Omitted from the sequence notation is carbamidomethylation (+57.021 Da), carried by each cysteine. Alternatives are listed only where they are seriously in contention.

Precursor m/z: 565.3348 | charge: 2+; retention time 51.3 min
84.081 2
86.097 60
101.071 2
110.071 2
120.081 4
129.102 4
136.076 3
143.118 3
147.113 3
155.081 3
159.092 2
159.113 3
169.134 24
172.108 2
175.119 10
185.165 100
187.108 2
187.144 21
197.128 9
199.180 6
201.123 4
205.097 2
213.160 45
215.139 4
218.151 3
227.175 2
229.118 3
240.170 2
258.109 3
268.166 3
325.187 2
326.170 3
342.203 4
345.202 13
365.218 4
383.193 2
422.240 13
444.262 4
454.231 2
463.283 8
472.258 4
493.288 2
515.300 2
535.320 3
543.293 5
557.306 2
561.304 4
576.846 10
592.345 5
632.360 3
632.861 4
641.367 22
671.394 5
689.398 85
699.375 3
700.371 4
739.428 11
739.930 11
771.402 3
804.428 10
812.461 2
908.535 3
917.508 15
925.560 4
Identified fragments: 147.113 y1; 218.151 y2; 365.218 y3; 422.240 y4; 535.320 y5; 268.166 y5++; 592.345 y6; 689.398 y7; 345.202 y7++; 804.428 y8; 917.508 y9; 213.160 b2; 129.102 y1-H2O; 201.123 y2-NH3; 185.165 a2; 155.081 internal PG; 199.180 internal IL-CO; 205.097 internal GF; 227.175 internal IL; 229.118 internal LD; 325.187 internal PGIG; 326.170 internal LDP; 342.203 internal ILD; 383.193 internal LDPG; 472.258 internal PGIGF; 543.293 internal PGIGFA; 84.081 imm(K-NH3); 86.097 imm(L/I); 120.081 imm(F)
Putative IDs:
  VILDPGIGFAK, probability 0.99
PTMs: none; Intensity explained: 67%; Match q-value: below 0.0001; Taxon: Frankia alni

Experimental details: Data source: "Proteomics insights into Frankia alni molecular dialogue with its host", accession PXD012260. The sample analysed here came from Frankia alni ACN14a. Proteins were cut into peptides with trypsin. The experiment used Q Exactive as its mass spectrometer.